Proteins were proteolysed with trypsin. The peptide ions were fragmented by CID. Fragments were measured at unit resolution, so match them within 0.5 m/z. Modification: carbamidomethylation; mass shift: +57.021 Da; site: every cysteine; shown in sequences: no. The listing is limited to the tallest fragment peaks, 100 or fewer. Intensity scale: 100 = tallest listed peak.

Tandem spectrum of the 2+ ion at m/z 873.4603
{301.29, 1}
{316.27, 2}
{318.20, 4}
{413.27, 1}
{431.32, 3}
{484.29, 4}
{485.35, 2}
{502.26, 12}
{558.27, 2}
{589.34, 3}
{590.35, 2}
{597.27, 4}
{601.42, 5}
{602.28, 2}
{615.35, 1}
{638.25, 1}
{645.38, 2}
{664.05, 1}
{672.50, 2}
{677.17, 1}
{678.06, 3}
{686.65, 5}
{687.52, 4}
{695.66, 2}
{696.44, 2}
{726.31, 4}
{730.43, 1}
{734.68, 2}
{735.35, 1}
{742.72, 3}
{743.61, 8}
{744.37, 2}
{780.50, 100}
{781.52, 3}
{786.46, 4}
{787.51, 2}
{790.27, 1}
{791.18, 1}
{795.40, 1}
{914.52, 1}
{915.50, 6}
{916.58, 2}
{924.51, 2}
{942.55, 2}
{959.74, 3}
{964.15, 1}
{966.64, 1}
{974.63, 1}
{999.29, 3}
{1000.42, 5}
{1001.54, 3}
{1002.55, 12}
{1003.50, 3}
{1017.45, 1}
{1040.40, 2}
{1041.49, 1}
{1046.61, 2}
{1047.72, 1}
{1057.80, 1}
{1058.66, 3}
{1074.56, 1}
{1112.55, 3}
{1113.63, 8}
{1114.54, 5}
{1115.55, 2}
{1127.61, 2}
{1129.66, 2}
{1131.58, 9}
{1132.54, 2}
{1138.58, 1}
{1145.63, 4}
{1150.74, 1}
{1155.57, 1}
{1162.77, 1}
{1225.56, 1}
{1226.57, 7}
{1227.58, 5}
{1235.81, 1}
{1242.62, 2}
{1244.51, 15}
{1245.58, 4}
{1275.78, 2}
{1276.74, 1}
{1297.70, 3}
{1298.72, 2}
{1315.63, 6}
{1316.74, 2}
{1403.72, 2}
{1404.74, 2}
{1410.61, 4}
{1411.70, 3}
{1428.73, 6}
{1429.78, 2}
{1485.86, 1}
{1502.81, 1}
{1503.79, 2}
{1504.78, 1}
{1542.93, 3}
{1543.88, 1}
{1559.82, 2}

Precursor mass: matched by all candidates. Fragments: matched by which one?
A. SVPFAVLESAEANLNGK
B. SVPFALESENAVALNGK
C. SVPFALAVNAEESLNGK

The answer is B.

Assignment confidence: 99%
Peak annotations:
ion	m/z
y3	318.20
y5 or b5	502.26
b6-H2O	597.27
y6	601.42
y6 isotope	602.28
y7	672.50
b7-H2O	726.31
b7	744.37
y15²⁺	780.50
y8	786.46
y8 isotope	787.51
y9	915.50
y9 isotope	916.58
b9-H2O	942.55
y10	1002.55
y10 isotope	1003.50
y11-H2O	1113.63
y11	1131.58
y11 isotope	1132.54
b11	1145.63
y12 or b12	1244.51
b14	1428.73
b14 isotope	1429.78